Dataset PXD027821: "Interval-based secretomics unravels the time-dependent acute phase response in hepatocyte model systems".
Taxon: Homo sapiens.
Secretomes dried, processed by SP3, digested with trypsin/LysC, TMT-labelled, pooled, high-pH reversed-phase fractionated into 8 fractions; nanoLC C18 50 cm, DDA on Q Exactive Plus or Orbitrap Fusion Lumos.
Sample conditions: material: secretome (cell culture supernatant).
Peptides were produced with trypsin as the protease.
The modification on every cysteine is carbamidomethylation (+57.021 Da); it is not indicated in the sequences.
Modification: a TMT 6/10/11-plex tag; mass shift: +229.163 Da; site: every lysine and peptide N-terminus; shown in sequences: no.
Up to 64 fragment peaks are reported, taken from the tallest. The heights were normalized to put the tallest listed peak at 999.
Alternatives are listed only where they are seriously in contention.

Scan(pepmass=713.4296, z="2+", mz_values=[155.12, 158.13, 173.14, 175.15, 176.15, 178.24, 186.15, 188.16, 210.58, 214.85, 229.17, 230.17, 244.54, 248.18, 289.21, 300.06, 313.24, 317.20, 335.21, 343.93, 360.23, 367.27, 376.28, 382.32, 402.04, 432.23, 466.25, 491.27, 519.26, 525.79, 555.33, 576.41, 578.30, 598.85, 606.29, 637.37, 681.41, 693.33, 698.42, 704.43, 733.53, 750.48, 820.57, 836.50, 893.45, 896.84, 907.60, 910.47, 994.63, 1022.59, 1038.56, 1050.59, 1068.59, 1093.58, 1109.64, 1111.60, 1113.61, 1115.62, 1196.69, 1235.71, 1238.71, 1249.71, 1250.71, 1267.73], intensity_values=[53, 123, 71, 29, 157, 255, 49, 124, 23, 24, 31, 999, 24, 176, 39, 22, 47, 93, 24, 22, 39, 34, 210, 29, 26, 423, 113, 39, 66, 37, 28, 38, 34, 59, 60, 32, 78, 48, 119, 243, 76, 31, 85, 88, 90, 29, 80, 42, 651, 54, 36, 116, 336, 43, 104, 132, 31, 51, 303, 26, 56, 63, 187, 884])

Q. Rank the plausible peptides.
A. SDSSSKK (confidence 99%)

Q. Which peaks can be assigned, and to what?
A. 230.17 = cleaved tag; 289.21 = a1; 317.20 = b1; 376.28 = y1; 432.23 = b2; 491.27 = a3; 519.26 = b3; 525.79 = b6++; 555.33 = y6++; 578.30 = a4; 606.29 = b4; 693.33 = b5; 704.43 = parent-H2O++; 733.53 = y2; 820.57 = y3; 907.60 = y4; 994.63 = y5; 1022.59 = a6; 1050.59 = b6

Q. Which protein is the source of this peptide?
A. Protein disulfide-isomerase A6 (PDIA6, Q15084), residues 154 to 160.

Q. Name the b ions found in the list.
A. b1, b2, b3, b4, b5 and b6.

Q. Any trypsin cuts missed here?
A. n = 1; after K6.